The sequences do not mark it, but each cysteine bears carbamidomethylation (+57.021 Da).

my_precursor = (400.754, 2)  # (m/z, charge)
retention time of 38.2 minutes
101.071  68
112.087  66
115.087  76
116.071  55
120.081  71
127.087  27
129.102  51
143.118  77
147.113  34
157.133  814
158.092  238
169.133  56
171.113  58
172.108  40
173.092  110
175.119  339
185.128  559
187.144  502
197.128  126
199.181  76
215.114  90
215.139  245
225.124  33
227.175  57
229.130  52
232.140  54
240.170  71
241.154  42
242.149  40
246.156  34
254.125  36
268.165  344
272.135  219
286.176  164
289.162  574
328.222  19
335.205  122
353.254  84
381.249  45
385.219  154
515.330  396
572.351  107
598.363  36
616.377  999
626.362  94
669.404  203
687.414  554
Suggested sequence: IATLLGGR
Estimated confidence: 99%
Other possibilities: nothing close
Modified residues: none | Theoretical neutral mass: 799.4916 Da | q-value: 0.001 | Neutral mass: 799.493 Da | Specificity: one end was not made by the enzyme
Marked peaks: {"immonium R-17": 112.087, "int. LG-28": 143.118, "a2": 157.133, "y1-17": 158.092, "int. LG": 171.113, "int. AT": 173.092, "y1": 175.119, "b2": 185.128, "int. TL-28": 187.144, "int. TL-18": 197.128, "int. LL-28": 199.181, "y2-17": 215.114, "int. TL": 215.139, "int. LL": 227.175, "y2": 232.140, "b3-18": 268.165, "y3-17": 272.135, "b3": 286.176, "y3": 289.162, "int. TLL": 328.222, "y7-18^2+": 335.205, "b4-18": 381.249, "y4-17": 385.219, "y5": 515.330, "y6-18": 598.363, "y6": 616.377, "y7-18": 669.404, "y7": 687.414}

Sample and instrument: Sample from Synechococcus elongatus PCC 7942 = FACHB-805. Recorded for this sample: strain: PCC 7942; material: isolated thylakoid membranes; genotype: wild type; medium: BG11; treatment: growth light (40 µmol photons m-2 s-1); time: 14 days. Proteins were proteolysed with trypsin. These spectra were measured on Q Exactive.